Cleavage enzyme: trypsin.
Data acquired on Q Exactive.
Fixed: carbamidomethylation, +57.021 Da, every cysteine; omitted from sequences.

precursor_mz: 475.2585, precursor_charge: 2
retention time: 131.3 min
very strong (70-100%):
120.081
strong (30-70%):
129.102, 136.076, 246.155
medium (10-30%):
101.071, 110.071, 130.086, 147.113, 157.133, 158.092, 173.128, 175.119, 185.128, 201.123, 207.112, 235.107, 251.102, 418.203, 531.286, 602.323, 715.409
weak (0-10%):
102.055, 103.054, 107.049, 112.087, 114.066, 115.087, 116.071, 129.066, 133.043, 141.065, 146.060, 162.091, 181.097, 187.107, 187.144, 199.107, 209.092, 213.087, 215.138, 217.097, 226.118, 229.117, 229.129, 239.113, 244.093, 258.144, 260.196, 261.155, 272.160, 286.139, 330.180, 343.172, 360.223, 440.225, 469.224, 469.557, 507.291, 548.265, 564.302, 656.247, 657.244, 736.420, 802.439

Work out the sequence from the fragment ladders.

With a charge of 2+, the precursor at m/z 475.2585 amounts to 948.502 Da as a neutral molecule.

y ladder (C-terminus first), start = water + proton (19.018):
y1 175.119: +156.101 = R
y2 246.155: +71.036 = A
y4 418.203: +172.048 = a gap consistent with D + G
y5 531.286: +113.083 = L/I
y6 602.323: +71.037 = A
y7 715.409: +113.086 = L/I
y8 802.439: +87.030 = S
Step from the final y ion to the whole peptide (MH+): 147.07 = F

What the steps support is FSLAL[gap 172.048]AR; they leave the rest open. Mass does not tell L from I, so L stands for either.

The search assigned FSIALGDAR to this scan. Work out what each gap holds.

172.048: GD, 172.048 by calculation
The peptide's calculated mass is 948.503 Da.

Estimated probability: 99%
Peak assignments:
- imm. F, 120.081
- y2, 246.155
- y6, 602.323
- y1, 175.119
- y5, 531.286
- internal SI-CO, 173.128
- a2, 207.112
- internal IA-CO, 157.133
- internal SI, 201.123
- y1-NH3, 158.092
- internal IA, 185.128
- b2, 235.107
- y4, 418.203
- y7, 715.409
- b3-H2O, 330.180
- y8, 802.439
- imm. R-NH3, 112.087
- y3-H2O, 343.172
- internal LGD, 286.139
- internal SIA, 272.160
- y2-NH3, 229.129
- b2-H2O, 217.097
- internal GDA, 244.093